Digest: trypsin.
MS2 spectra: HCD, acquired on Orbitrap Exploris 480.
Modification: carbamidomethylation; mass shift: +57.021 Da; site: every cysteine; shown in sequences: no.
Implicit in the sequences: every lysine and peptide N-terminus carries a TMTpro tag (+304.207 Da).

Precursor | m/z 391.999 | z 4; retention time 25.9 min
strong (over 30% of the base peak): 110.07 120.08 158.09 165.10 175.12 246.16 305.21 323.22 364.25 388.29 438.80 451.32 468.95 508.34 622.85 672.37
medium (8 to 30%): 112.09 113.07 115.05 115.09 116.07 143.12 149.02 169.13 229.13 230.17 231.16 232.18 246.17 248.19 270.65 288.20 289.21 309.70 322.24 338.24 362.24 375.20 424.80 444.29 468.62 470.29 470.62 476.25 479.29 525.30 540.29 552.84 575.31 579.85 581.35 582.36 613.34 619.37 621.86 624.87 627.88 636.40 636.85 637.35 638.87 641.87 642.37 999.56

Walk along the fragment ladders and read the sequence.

Precursor m/z = 391.999, charge = 4+, neutral mass = 1563.967 Da.

y-ion series, C-terminus onward, starting at 19.018 (water plus a proton):
y1 175.12: +156.10 = R
y2 246.16: +71.04 = A
y3 375.20: +129.04 = E
y4 476.25: +101.05 = T
y5 575.31: +99.06 = V
y6 672.37: +97.06 = P
Between the last y ion and the whole peptide (MH+): 892.60 = a gap (could be K(+304.21) + R, after taking off the terminal +304.21, in either order)

Reading, N- to C-terminus: [gap 892.60]PVTEAR (unresolved stretches are given as masses).

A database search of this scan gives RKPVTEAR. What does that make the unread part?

- [TMTpro]-RK[TMTpro]: calculated 892.610, observed 892.60
Peptide mass: 1563.971 Da (calculated).

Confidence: near certain, 99%
Interpreted peaks: y1 +R = 175.12, y2 +A = 246.16, y3 +E = 375.20, y4 +T = 476.25, y5 +V = 575.31, y6 +P = 672.37, y7^2 +K = 552.84, b1^2 +R = 231.16, y1-17 = 158.09, y2-17 = 229.13, b2-17^2 = 438.80, R-17 immonium = 112.09, tag ion = 305.21